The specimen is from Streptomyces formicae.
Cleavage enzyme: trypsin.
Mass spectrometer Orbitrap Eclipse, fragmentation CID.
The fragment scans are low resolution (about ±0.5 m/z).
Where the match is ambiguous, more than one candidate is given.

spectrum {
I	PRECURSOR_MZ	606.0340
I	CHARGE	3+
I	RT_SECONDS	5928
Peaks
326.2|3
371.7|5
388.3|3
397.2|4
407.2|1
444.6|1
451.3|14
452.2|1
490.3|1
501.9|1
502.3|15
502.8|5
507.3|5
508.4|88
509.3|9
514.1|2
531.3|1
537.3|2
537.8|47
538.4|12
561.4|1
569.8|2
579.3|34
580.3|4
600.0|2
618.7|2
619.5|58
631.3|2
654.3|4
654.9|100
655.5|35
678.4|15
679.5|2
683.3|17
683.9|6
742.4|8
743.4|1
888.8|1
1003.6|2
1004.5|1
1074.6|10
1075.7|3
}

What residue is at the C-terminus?
Lysine (K)

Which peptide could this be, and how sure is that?
[TMTpro]-LLFPLDAYAGK[TMTpro]
Confidence: 0.99
Runners-up: -

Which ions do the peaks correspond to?
  371.7 y4++
  388.3 b4++
  451.3 y1
  452.2 y1 iso1
  502.3 b6++
  508.4 y2
  509.3 y2 iso1
  531.3 b2
  537.8 b7++
  569.8 y8++
  579.3 y3
  580.3 y3 iso1
  600.0 precursor-H2O+++
  619.5 b8++
  654.9 b9++
  678.4 b3
  679.5 b3 iso1
  683.3 b10++
  742.4 y4
  743.4 y4 iso1
  1003.6 b6
  1004.5 b6 iso1
  1074.6 b7
  1075.7 b7 iso1

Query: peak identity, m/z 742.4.
The m/z 742.4 peak is y4, meaning the last 4 residues (YAGK), charge 1+.

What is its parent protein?
Putative secreted protease (KY5_3060c, A0A291Q939), residues 562 to 572.

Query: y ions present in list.
y1, y2, y3, y4 and y8.

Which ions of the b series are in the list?
b2, b3, b4, b6, b7, b8, b9 and b10.